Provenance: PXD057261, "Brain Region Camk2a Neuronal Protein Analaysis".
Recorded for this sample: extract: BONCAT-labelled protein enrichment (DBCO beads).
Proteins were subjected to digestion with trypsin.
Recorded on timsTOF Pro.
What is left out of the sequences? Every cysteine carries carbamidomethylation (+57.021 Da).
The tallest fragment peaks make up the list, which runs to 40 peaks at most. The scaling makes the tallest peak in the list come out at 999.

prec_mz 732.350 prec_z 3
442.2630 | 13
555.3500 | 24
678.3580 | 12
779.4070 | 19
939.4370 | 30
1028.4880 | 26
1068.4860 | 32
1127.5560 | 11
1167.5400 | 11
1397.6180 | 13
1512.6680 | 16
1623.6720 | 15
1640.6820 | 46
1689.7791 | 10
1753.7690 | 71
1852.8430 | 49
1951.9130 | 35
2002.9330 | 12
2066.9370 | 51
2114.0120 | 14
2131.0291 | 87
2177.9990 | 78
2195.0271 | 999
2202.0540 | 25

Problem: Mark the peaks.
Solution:
* 678.3580 = y5
* 779.4070 = y6 +T
* 939.4370 = y7 +C
* 1068.4860 = y8 +E
* 1167.5400 = y9 +V
* 1397.6180 = y11 +DD
* 1640.6820 = y13 +QD
* 1753.7690 = y14 +I
* 1852.8430 = y15 +V
* 1951.9130 = y16 +V
* 2066.9370 = y17 +D
* 442.2630 = b4
* 555.3500 = b5 +I
* 1028.4880 = b9
* 1127.5560 = b10 +V
* 1623.6720 = y13-NH3
* 1689.7791 = y14-CH4SO
* 2002.9330 = b17-H2O
* 2195.0271 = precursor

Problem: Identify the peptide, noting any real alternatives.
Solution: KDVVIQDDDVECTM[Oxidation]VEKR 99%

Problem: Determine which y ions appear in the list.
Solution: y5, y6, y7, y8, y9, y11, y13, y14, y15, y16 and y17.